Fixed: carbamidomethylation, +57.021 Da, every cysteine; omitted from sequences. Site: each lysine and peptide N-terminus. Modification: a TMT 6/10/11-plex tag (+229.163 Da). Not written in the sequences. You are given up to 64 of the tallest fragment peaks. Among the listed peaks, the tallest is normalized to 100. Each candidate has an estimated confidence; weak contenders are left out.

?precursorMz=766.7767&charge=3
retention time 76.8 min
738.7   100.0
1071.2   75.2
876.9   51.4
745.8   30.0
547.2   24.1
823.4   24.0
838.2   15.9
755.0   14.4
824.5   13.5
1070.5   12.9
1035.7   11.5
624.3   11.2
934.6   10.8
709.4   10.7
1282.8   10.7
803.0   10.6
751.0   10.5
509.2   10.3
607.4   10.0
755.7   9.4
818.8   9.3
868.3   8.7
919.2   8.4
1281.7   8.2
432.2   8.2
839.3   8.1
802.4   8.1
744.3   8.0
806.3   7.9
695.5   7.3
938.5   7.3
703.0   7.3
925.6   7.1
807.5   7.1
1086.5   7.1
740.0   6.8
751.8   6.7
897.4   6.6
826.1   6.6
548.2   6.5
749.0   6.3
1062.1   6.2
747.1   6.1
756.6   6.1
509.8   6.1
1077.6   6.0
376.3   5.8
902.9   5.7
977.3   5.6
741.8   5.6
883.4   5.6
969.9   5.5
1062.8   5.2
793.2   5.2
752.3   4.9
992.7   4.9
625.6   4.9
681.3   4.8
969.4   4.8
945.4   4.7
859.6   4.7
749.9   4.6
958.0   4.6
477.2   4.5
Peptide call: SDDLKPVFDQAFTK
How sure: 0.99
Molecular formula: C97[13C]12H171N20[15N]3O30 | Monoisotopic mass: 2297.2876 Da | Mass error: +9.0 ppm | Explained intensity: 42% | Bond coverage: 8 of 13 | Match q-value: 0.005 | Protein match: Uncharacterized protein YiaF (yiaF, P0ADK2) | Protein's organism: Escherichia coli
Explained peaks:
376.3 → y1
432.2 → b2
509.2 → b5 2+
547.2 → b3
548.2 → b3 isotope
607.4 → b7 2+ or y3-NH3
624.3 → y3
695.5 → y4
738.7 → b9 2+
802.4 → b10 2+
823.4 → y5
824.5 → y5 isotope
838.2 → b11 2+
876.9 → y11 2+
938.5 → y6
1281.7 → y9

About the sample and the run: Taxonomy: Escherichia coli. Sample details: strain: DH5-alpha; material: cell lysate digest; medium: LB broth. The digestion used trypsin. Note that the data were acquired on Orbitrap Fusion with CID fragmentation. Fragments were measured at unit resolution, so match them within 0.5 m/z.